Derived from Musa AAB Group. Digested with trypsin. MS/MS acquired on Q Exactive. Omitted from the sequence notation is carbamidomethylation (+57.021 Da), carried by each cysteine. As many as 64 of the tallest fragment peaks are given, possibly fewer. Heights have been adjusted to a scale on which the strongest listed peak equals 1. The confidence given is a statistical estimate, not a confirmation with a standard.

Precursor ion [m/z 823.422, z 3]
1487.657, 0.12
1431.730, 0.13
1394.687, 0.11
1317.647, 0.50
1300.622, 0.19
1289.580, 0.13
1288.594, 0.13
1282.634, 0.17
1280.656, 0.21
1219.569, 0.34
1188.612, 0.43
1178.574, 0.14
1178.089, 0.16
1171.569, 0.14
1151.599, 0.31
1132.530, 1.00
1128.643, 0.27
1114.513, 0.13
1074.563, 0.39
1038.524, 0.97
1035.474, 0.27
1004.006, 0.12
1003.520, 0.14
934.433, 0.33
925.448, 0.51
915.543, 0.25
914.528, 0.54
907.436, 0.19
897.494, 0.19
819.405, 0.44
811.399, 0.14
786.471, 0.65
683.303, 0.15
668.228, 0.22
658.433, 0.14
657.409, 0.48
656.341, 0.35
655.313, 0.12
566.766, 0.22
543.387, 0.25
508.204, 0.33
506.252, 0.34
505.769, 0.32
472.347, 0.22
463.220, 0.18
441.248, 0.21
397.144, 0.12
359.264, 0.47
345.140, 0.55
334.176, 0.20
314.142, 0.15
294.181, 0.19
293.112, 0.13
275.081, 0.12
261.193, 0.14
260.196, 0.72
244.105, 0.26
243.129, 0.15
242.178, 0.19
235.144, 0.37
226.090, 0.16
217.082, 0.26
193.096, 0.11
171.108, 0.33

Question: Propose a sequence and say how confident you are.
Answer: LGYEGYKNIIENCQENALVLK
Confidence: very high, 99%

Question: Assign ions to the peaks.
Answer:
* 260.196 = y2+
* 275.081 = int NC
* 293.112 = int YE
* 334.176 = b3+
* 359.264 = y3+
* 463.220 = b4+
* 472.347 = y4+
* 543.387 = y5+
* 655.313 = a6+
* 683.303 = b6+
* 786.471 = y7+
* 811.399 = b7+
* 897.494 = y8-NH3+
* 907.436 = b8-H2O+
* 914.528 = y8+
* 925.448 = b8+
* 1003.520 = y17++
* 1038.524 = b9+
* 1074.563 = y9+
* 1151.599 = b10+
* 1171.569 = y10-NH3+
* 1178.089 = y20++
* 1188.612 = y10+
* 1280.656 = b11+
* 1300.622 = y11-NH3+
* 1317.647 = y11+
* 1394.687 = b12+

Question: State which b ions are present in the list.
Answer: b3, b4, b6, b7, b8, b9, b10, b11 and b12.

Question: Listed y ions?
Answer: y2, y3, y4, y5, y7, y8, y9, y10, y11, y17 and y20.

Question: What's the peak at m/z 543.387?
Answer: It is y5+ at m/z 543.387: the last 5 residues (ALVLK), charge 1+.

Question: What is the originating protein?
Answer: Glutamate decarboxylase (GSMUA_143830.1, A0A804IYA2, Musa acuminata), residues 335 to 355.